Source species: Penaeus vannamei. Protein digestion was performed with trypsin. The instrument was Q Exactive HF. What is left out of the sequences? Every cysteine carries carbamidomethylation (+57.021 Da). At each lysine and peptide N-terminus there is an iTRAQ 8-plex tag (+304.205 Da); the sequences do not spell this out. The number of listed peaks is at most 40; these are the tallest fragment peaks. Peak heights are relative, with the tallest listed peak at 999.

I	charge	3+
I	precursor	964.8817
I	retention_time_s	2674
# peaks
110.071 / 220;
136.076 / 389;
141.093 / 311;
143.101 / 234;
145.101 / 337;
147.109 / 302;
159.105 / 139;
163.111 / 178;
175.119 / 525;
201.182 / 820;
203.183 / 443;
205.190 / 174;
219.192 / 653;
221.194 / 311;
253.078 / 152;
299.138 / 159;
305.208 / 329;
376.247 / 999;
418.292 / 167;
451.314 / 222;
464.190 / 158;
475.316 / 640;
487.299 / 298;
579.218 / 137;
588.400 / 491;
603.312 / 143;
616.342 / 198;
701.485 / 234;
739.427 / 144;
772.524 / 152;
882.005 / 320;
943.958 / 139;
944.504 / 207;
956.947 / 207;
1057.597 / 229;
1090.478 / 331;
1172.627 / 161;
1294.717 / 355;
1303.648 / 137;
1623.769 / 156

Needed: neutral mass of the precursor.
The m/z less the proton mass (1.00728), all multiplied by 3, is 2891.623 Da.

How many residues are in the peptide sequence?
21 amino acid residues.

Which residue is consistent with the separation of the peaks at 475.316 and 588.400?
Taking the difference yields 113.084, in agreement with leucine or isoleucine (L/I), residue mass 113.084.

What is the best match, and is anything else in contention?
AVILANEDTGKDLTQVEALQR (99%)

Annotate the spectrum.
y1 (175.119), b1 (376.247), b2 (475.316), y4 (487.299), b3 (588.400), y5 (616.342), b4 (701.485), b5 (772.524), y13++ (882.005), y8 (944.504), y9 (1057.597), y10 (1172.627)

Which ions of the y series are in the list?
y1, y4, y5, y8, y9, y10 and y13.

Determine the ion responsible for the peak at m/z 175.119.
m/z: 175.119 | Ion: y1 | Description: the last residue (R), charge 1+

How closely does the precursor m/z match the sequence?
The deviation from the calculated m/z of 964.8799 is +1.9 ppm.